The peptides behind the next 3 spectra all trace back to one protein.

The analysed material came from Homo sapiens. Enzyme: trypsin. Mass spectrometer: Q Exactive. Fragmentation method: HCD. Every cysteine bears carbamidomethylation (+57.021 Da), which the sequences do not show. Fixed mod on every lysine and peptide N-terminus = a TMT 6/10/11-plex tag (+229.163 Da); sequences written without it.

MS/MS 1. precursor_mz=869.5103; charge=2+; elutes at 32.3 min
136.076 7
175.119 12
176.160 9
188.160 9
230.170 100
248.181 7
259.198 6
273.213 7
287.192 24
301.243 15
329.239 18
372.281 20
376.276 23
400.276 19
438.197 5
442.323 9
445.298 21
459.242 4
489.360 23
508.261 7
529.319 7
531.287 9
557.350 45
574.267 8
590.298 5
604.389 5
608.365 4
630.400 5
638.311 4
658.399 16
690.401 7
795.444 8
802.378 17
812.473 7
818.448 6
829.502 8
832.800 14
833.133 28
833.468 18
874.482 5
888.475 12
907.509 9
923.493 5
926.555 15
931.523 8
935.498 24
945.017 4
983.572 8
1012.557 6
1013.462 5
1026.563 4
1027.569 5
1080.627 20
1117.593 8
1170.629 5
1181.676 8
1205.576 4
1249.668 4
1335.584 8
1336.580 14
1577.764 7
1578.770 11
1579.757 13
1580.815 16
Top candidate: VLDTPGPPQDLK
ID confidence: high, 99%
Fragment matches:
  230.170 tag ion
  301.243 a1
  329.239 b1
  376.276 y1
  438.197 int. PPQD
  442.323 b2
  489.360 y2
  557.350 b3
  604.389 y3
  630.400 a4
  658.399 b4
  812.473 b6
  829.502 y5
  926.555 y6
  983.572 y7
  1080.627 y8
  1181.676 y9
  1249.668 b10

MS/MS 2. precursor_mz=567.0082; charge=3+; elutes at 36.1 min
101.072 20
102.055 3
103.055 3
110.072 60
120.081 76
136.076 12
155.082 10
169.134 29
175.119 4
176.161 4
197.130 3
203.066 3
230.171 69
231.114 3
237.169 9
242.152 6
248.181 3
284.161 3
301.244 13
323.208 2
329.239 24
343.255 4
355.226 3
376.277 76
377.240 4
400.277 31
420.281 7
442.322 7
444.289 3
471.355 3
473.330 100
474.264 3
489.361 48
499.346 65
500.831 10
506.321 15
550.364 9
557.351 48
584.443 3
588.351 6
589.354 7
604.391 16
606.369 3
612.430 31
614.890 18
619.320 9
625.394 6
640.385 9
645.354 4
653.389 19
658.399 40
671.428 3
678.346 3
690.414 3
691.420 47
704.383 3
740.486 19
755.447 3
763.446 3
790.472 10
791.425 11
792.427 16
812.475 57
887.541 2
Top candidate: VLDTPGPVSDLK
ID confidence: high, 99%
Fragment matches:
  230.171 tag ion
  284.161 int. PVS
  301.244 a1
  329.239 b1
  376.277 y1
  442.322 b2
  489.361 y2
  557.351 b3
  604.391 y3
  640.385 b4-18
  658.399 b4
  691.420 y4
  755.447 b5
  812.475 b6
  887.541 y6

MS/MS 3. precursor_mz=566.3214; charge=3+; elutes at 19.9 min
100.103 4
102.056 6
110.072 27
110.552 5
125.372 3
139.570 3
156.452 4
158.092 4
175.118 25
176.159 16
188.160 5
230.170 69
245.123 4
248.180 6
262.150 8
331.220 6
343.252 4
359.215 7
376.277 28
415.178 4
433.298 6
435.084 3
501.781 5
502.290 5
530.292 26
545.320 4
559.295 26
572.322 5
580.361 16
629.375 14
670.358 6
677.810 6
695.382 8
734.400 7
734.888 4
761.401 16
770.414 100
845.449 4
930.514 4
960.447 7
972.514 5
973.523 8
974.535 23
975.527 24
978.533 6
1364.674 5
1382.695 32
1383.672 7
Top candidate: EGNKDDFGK
ID confidence: high, 99%
Fragment matches:
  102.056 immonium E
  230.170 tag ion
  331.220 a1
  359.215 b1
  376.277 y1
  433.298 y2
  501.781 b5^2
  502.290 a3
  559.295 b6^2
  580.361 y3
  695.382 y4

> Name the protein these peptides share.
Titin (TTN, Q8WZ42).